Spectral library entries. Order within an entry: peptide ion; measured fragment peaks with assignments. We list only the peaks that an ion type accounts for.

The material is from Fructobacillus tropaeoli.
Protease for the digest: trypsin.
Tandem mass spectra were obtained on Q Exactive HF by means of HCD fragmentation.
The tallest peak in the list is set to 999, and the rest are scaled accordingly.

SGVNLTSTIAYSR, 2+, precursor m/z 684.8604
[60.0451:23] "a(1)"
[72.0814:999] "V immonium"
[74.0606:64] "T immonium"
[86.0969:203] "L/I immonium"
[87.0558:35] "N immonium"
[112.0872:11] "R-NH3 immonium"
[117.0660:19] "a(2)"
[129.1024:50] "int. GV-CO"
[136.0759:20] "Y immonium"
[145.0606:59] "b(2)"
[157.0970:29] "int. GV"
[158.0915:11] "y(1)-NH3"
[175.1190:88] "y(1)"
[185.1292:11] "int. IA"
[187.1443:12] "int. LT-CO"
[200.1393:191] "int. NL-CO"
[214.1182:139] "int. VN"
[215.1396:22] "int. LT"
[216.1343:33] "a(3)"
[226.1188:43] "b(3)-H2O"
[228.1341:131] "int. NL"
[244.1289:205] "b(3)"
[245.1270:30] "y(2)-NH3"
[262.1510:90] "y(2)"
[271.1396:49] "int. GVN"
[311.1720:21] "int. NLT-H2O"
[327.2032:18] "int. VNL"
[329.1829:39] "int. NLT"
[330.1786:24] "a(4)"
[340.1574:25] "b(4)-H2O"
[341.1442:62] "b(4)-NH3"
[358.1715:169] "b(4)"
[384.2258:14] "int. GVNL"
[425.2108:93] "y(3)"
[443.2614:66] "a(5)"
[453.2462:21] "b(5)-H2O"
[454.2299:84] "b(5)-NH3"
[471.2558:107] "b(5)"
[479.2271:18] "y(4)-NH3"
[496.2512:154] "y(4)"
[554.2918:24] "b(6)-H2O"
[555.2770:31] "b(6)-NH3"
[609.3352:74] "y(5)"
[710.3822:64] "y(6)"
[797.4141:114] "y(7)"
[898.4645:70] "y(8)"
Conf.: 99%